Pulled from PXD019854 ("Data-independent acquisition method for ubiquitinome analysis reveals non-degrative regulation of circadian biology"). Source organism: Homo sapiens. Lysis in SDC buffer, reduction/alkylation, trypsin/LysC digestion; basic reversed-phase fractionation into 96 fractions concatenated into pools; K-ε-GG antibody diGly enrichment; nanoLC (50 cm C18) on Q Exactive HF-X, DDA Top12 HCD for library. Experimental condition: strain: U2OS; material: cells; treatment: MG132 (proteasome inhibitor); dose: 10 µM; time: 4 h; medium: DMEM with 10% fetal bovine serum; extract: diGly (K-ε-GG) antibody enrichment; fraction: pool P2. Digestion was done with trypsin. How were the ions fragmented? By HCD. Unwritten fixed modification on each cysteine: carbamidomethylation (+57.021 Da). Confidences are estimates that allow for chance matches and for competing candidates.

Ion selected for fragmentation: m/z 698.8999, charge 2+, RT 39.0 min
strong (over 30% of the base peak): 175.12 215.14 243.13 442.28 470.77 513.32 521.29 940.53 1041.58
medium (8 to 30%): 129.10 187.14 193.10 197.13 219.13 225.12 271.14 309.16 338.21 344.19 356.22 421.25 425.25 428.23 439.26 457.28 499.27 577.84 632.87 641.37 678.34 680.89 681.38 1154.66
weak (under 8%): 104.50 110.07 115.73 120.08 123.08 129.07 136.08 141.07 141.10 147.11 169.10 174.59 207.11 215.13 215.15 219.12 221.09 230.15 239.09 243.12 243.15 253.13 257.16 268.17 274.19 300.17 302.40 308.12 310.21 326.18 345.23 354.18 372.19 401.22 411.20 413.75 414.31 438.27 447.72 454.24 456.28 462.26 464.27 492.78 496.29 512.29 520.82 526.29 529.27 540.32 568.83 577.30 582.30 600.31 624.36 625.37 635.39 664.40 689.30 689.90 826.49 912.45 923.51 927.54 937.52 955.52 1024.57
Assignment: ELLTK[+114.0429]GQAPAVR [0.99]
Modifications: a diglycine remnant of ubiquitin on K5 | Elemental formula: C60H105N19O19 | Mass error: +1.3 ppm | Backbone bonds with an ion: 9 of 11 | Protein: Separin (ESPL1, Q14674)
Ion assignments: y1 175.12, y2 274.19, y3 345.23, y4 442.28, y5 513.32, y6 641.37, y8 940.53, y8^2+ 470.77, y9 1041.58, y9^2+ 521.29, y10 1154.66, y10^2+ 577.84, b2 243.13, b3 356.22, b8 955.52, y2-NH3 257.16, y4-NH3 425.25, y5-NH3 496.29, y8-NH3 923.51, y8-NH3^2+ 462.26, y9-H2O^2+ 512.29, y10-H2O^2+ 568.83, y11-H2O^2+ 625.37, b2-H2O 225.12, b3-H2O 338.21, b4-H2O 439.26, b8-H2O 937.52, a2 215.14, parent-H2O^2+ 689.90, internal AP-CO 141.10, internal AP 169.10, internal PAV 268.17, internal K[+114.0429]G 300.17, internal TK[+114.0429]-H2O 326.18, internal TK[+114.0429] 344.19, internal GQAP 354.18, internal TK[+114.0429]G 401.22, internal K[+114.0429]GQ 428.23, internal LTK[+114.0429] 457.28, internal K[+114.0429]GQA 499.27, internal TK[+114.0429]GQ 529.27